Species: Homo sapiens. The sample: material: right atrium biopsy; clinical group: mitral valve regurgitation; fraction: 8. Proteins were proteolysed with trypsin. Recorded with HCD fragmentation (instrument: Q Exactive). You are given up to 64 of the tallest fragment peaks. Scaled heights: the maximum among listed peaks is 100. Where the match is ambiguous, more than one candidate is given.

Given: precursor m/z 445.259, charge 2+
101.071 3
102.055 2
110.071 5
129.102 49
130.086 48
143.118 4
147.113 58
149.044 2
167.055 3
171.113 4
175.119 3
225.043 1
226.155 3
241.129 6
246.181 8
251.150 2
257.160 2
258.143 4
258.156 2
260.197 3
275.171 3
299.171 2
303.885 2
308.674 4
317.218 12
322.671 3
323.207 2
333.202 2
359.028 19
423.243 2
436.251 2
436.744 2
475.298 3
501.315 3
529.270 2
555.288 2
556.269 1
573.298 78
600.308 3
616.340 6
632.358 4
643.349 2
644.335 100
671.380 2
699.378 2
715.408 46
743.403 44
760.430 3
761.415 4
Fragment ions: 644.34 = b6, 573.30 = b5, 147.11 = y1, 129.10 = y1-H2O, 130.09 = y1-NH3, 715.41 = a7, 743.40 = b7, 317.22 = y3, 246.18 = y2, 241.13 = b2-NH3, 616.34 = a6, 632.36 = y6, 171.11 = internal AV, 143.12 = internal AV-CO, 322.67 = b6^2, 436.25 = p-H2O^2, 436.74 = p-NH3^2, 258.16 = b2, 555.29 = b5-H2O, 556.27 = b5-NH3
Leading candidate: TRLSDAVK
P(correct): 98%
Modified residues: none
Elemental formula: C37H68N12O13
Theoretical neutral mass: 888.5029 Da
Intensity explained: 84%
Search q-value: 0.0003
Taxon: Homo sapiens
Neutral mass: 888.503 Da
Order taken from the database: T1-R2, L3-D5